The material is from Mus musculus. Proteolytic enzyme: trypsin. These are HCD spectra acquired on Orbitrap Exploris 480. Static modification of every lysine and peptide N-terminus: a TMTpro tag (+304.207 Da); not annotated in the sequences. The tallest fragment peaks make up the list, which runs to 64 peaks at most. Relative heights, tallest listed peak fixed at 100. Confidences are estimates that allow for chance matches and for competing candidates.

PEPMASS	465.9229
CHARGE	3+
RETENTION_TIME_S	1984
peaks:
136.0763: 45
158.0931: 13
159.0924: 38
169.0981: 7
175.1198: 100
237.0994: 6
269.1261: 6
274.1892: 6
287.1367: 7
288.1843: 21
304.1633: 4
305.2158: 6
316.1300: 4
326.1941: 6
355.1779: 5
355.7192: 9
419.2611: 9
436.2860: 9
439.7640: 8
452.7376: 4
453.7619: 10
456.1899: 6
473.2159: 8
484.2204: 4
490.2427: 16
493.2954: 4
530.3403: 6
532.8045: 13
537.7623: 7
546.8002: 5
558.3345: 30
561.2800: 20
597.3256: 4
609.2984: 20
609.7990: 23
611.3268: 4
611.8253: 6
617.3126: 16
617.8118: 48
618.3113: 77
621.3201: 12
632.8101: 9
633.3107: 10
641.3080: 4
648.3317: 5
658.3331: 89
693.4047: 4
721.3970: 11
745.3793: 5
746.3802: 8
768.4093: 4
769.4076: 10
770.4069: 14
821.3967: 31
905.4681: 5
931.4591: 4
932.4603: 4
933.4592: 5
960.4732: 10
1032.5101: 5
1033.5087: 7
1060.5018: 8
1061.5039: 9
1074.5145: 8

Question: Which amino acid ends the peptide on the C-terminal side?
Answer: Residue: arginine (R).

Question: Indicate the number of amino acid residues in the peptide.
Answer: It has 8 residues.

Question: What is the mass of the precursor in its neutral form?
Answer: 1394.747 Da, from (m/z − 1.00728) × 3.

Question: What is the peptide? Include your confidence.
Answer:
  NRYPAWER (high)

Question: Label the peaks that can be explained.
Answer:
136.0763	immonium Y
158.0931	y1-NH3
159.0924	immonium W
169.0981	PA internal
175.1198	y1
287.1367	y2-NH3
288.1843	b2++
304.1633	y2
305.2158	intact tag
316.1300	WE internal
355.1779	PAW internal
419.2611	b1
453.7619	b5++
473.2159	y3-NH3
484.2204	PAWE internal
490.2427	y3
546.8002	b6++
558.3345	b2-NH3
561.2800	y4
611.3268	b7++
641.3080	y5-NH3
658.3331	y5
721.3970	b3-NH3
821.3967	y6
960.4732	y7-NH3